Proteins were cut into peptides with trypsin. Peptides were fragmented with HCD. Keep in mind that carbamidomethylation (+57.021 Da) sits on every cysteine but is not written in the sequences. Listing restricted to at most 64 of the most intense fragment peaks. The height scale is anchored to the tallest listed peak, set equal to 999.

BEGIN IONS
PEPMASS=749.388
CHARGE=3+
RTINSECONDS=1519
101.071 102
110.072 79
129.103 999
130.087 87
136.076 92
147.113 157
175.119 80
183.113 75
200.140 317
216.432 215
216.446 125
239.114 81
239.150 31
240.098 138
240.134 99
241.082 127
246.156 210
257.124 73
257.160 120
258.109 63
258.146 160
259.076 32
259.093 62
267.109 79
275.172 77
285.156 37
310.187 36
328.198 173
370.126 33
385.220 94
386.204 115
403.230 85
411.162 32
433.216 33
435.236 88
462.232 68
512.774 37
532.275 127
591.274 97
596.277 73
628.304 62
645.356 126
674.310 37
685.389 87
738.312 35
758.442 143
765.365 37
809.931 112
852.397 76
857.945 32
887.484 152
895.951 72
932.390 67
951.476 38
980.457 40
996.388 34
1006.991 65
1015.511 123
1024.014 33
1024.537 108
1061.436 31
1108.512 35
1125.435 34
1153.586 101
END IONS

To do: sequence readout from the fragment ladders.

In neutral form, the 3+ precursor at m/z 749.388 has a mass of 2245.142 Da.

Start at 19.018 (water plus a proton) and follow the y series from the C-terminus:
y1 147.113: +128.095 = K
y2 275.172: +128.059 = Q
y3 403.230: +128.058 = Q
y4 532.275: +129.045 = E
y5 645.356: +113.081 = L/I
y6 758.442: +113.086 = L/I
y7 887.484: +129.042 = E
y8 1024.537: +137.053 = H
y9 1153.586: +129.049 = E
The last y ion falls 1092.56 short of MH+, which corresponds to a stretch of undetermined residues

From a start of one proton (1.007), the b ions read from the N-terminal end:
b2 200.140: +199.133 = a gap, perhaps A + K
b3 328.198: +128.058 = Q
b 628.304: +300.106 = a gap, perhaps H + Y, or N + W
b 765.365: +137.061 = H
b 852.397: +87.032 = S

Across the two ladders, b 852.397 to the complement of y 1153.586: 241.17 = a gap, perhaps K + L/I

What the steps support is [199.133]Q[300.106]HS[241.17]EHELLEQQK; they leave the rest open. L is written for L/I.

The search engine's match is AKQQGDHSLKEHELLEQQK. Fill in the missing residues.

The gap of 199.133 is AK, calculated 199.132.
The gap of 300.106 is QGD, calculated 300.107.
The gap of 241.17 is LK, calculated 241.179.
The peptide's calculated mass is 2245.145 Da.

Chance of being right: 99%
Matched peaks: 101.071 (immonium Q) | 110.072 (immonium H) | 129.103 (y1-H2O) | 130.087 (y1-NH3) | 147.113 (y1) | 183.113 (b2-NH3) | 200.140 (b2) | 239.114 (int(EH-CO)) | 240.098 (int(EQ-H2O)) | 257.124 (int(QQ)) | 257.160 (y2-H2O) | 258.109 (int(EQ)) | 258.146 (y2-NH3) | 267.109 (int(EH)) | 275.172 (y2) | 310.187 (b3-H2O) | 328.198 (b3) | 385.220 (y3-H2O) | 386.204 (y3-NH3) | 403.230 (y3) | 435.236 (y7-H2O++) | 512.774 (y8++) | 532.275 (y4) | 628.304 (b6) | 645.356 (y5) | 758.442 (y6) | 765.365 (b7) | 809.931 (y13++) | 852.397 (b8) | 857.945 (b15++) | 887.484 (y7) | 895.951 (y15++) | 951.476 (y16-NH3++) | 1015.511 (y17-NH3++) | 1024.014 (y17++) | 1024.537 (y8) | 1153.586 (y9)